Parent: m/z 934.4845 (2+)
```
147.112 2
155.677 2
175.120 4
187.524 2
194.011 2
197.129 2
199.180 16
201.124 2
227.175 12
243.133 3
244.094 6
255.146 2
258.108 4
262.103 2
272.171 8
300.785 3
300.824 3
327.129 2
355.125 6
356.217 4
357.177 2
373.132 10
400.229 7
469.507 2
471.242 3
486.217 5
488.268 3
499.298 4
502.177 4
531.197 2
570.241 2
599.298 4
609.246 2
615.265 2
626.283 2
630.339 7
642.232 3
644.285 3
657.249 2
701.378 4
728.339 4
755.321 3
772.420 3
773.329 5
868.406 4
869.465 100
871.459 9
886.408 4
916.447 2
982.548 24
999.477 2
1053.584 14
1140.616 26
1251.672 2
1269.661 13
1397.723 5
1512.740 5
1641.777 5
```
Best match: ILEDQESALPAAMVQPR
Probability correct: 0.99
Mods: none | Chemical formula: C80H134N22O27S | Intensity explained: 82% | Bonds covered: 15 of 16 | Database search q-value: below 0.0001 | Residues whose order the peaks leave open: none
Peak annotations:
175.120,y1+
199.180,a2+
227.175,b2+
243.133,LE internal
244.094,DQ internal
255.146,y2-NH3+
258.108,QE internal
272.171,y2+
355.125,EDQ-H2O internal
356.217,b3+
373.132,EDQ internal
400.229,y3+
471.242,b4+
486.217,LEDQ internal
499.298,y4+
502.177,EDQE internal
599.298,b5+
630.339,y5+
701.378,y6+
728.339,b6+
772.420,y7+
868.406,b8-H2O+
869.465,y8+
886.408,b8+
982.548,y9+
1053.584,y10+
1140.616,y11+
1269.661,y12+
1397.723,y13+
1512.740,y14+
1641.777,y15+

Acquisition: The specimen is from Rattus norvegicus. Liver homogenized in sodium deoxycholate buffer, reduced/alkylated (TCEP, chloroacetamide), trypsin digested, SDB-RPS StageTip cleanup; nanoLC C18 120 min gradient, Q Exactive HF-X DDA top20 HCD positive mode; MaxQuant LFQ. Sample details: strain: Sprague-Dawley; material: liver; treatment: none (standard diet alone); dose: 0 mg/kg body weight; medium: standard diet; time: 12 weeks. Cleaved with trypsin. Fragmentation = HCD.